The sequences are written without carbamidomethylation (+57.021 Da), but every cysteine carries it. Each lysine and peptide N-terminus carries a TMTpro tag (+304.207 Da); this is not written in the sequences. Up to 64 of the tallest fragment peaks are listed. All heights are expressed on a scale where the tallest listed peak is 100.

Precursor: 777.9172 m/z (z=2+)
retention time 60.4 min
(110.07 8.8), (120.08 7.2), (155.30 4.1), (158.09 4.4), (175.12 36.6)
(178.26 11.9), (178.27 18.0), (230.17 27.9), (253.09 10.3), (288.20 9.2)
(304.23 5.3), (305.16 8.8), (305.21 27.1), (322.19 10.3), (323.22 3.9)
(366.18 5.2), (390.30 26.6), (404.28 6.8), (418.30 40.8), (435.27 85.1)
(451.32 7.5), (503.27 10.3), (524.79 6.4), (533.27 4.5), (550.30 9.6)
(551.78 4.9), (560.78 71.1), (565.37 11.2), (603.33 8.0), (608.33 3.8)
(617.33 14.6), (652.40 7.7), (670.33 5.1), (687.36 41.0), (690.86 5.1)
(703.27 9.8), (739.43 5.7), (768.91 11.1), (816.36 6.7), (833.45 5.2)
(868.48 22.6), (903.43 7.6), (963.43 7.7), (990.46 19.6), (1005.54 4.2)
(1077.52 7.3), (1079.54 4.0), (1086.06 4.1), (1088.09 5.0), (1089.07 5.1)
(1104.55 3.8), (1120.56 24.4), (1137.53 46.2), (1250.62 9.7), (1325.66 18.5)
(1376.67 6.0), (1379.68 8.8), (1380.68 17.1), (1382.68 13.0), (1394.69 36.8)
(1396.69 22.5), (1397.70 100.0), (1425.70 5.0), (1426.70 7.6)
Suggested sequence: IFSSEHDIFR
Reliability: 99%
Molecular formula: C65[13C]7H108N16[15N]2O20 | Calculated mass: 1553.8163 Da | Cleavages seen: 9 of 9 | Source protein: Long-chain specific acyl-CoA dehydrogenase, mitochondrial (Acadl, P51174) | Precursor neutral mass: 1553.820 Da
Peak identities: 110.07 = imm(H); 120.08 = imm(F); 158.09 = y1-NH3; 175.12 = y1; 253.09 = internal HD; 305.16 = y2-NH3; 305.21 = cleaved tag; 322.19 = y2; 366.18 = internal HDI; 390.30 = a1; 418.30 = b1; 435.27 = y3; 503.27 = b6^2; 533.27 = y4-NH3; 550.30 = y4; 551.78 = b7-H2O^2; 560.78 = b7^2; 565.37 = b2; 617.33 = b8^2; 652.40 = b3; 670.33 = y5-NH3; 687.36 = y5; 690.86 = b9^2; 739.43 = b4; 768.91 = precursor-H2O^2; 868.48 = b5; 903.43 = y7; 990.46 = y8; 1005.54 = b6; 1120.56 = b7; 1137.53 = y9

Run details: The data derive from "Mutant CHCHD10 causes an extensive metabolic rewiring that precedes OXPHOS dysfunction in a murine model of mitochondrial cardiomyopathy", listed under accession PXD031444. The material is from Mus musculus. Digest: trypsin. The spectra come from Orbitrap Fusion Lumos, and fragmentation was by HCD.